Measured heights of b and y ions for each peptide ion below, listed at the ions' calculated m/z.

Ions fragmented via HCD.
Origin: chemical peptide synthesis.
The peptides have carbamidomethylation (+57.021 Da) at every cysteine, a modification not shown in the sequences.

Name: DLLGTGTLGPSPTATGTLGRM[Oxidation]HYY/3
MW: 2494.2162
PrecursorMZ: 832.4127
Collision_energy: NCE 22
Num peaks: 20
182.081 4 y1
229.118 17 b2
342.202 12 b3
399.224 6 b4
500.271 9 b5
557.293 3 b6
643.303 1 y11^2+
658.341 5 b7
742.354 5 y13^2+
771.425 9 b8
828.446 7 b9
834.396 45 y15^2+
862.907 100 y16^2+
919.449 28 y17^2+
969.973 15 y18^2+
998.483 36 y19^2+
1049.007 12 y20^2+
1076.047 1 b22^2+
1077.518 35 y21^2+
1134.060 4 y22^2+

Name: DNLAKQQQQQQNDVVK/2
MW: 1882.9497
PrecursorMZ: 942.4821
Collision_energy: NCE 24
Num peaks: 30
147.113 5 y1
230.077 11 b2
246.181 18 y2
343.161 36 b3
345.250 27 y3
414.198 44 b4
460.277 6 y4
542.293 3 b5
574.320 14 y5
670.352 16 b6
702.378 14 y6
735.887 50 y12^2+
770.361 27 b13^2+
771.405 39 y13^2+
798.410 15 b7
819.895 30 b14^2+
827.947 19 y14^2+
830.437 21 y7
869.429 28 b15^2+
884.969 100 y15^2+
926.469 14 b8
958.495 20 y8
1054.528 14 b9
1086.554 20 y9
1182.586 11 b10
1214.612 23 y10
1310.645 5 b11
1342.671 36 y11
1470.766 5 y12
1539.715 6 b13

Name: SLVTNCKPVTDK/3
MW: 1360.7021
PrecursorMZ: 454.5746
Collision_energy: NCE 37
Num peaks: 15
147.113 27 y1
201.123 48 b2
262.140 21 y2
363.187 38 y3
424.221 17 y7^2+
462.256 7 y4
481.242 16 y8^2+
531.766 29 y9^2+
559.309 100 y5
581.300 6 y10^2+
687.404 19 y6
847.434 22 y7
900.461 2 b8
961.477 21 y8
1062.525 8 y9

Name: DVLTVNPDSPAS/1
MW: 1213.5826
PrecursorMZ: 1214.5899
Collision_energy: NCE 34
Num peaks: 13
177.087 2 y2
215.103 34 b2
274.140 84 y3
328.187 27 b3
361.172 37 y4
429.234 36 b4
476.199 3 y5
528.303 5 b5
573.251 100 y6
642.346 5 b6
687.294 26 y7
739.398 1 b7
941.457 2 b9

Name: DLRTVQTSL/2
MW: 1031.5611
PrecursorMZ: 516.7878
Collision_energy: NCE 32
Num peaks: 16
132.102 44 y1
219.134 69 y2
229.118 4 b2
293.171 3 b5^2+
320.182 10 y3
357.201 12 b6^2+
385.219 16 b3
407.725 8 b7^2+
448.240 2 y4
451.241 3 b8^2+
486.267 14 b4
585.336 68 b5
713.394 100 b6
804.457 7 y7
814.442 50 b7
901.474 30 b8

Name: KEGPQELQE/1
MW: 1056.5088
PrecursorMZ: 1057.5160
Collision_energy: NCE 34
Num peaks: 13
258.145 6 b2
276.119 13 y2
315.166 6 b3
389.203 7 y3
518.246 5 y4
540.278 31 b5
646.304 3 y5
669.320 70 b6
743.357 37 y6
782.404 100 b7
800.378 32 y7
910.463 50 b8
929.421 7 y8

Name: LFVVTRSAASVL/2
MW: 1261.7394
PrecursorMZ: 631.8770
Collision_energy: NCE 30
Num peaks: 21
132.102 19 y1
231.170 23 y2
261.160 100 b2
318.202 2 y3
360.228 27 b3
389.239 2 y4
437.761 6 b8^2+
459.297 6 b4
473.279 4 b9^2+
516.795 5 b10^2+
703.410 7 y7
716.445 7 b6
803.477 4 b7
804.457 30 y8
874.515 16 b8
903.526 58 y9
945.552 25 b9
1002.594 76 y10
1032.584 60 b10
1131.652 18 b11
1149.663 8 y11

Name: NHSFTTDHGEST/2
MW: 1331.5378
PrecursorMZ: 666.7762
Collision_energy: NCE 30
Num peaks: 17
207.098 10 y2
252.109 100 b2
339.141 14 b3
470.699 9 b8^2+
499.210 10 b9^2+
530.221 12 y5
541.225 8 y10^2+
563.731 27 b10^2+
607.247 8 b11^2+
609.755 13 y11^2+
645.247 4 y6
746.295 8 y7
803.332 14 b7
847.343 11 y8
940.391 4 b8
994.411 18 y9
1081.443 42 y10

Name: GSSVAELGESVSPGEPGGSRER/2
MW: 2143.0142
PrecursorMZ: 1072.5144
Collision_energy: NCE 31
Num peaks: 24
175.119 35 y1
304.162 7 y2
531.241 9 b6
644.325 13 b7
657.823 30 y13^2+
701.346 7 b8
750.856 12 y15^2+
758.390 100 y7
807.398 79 y16^2+
830.389 7 b9
871.919 9 y17^2+
907.437 22 y18^2+
917.421 10 b10
1000.488 12 y20^2+
1016.490 6 b11
1041.507 27 y10
1103.521 10 b12
1128.539 17 y11
1314.640 16 y13
1386.638 23 b15
1443.682 8 y14
1483.691 23 b16
1500.704 6 y15
1969.910 13 b21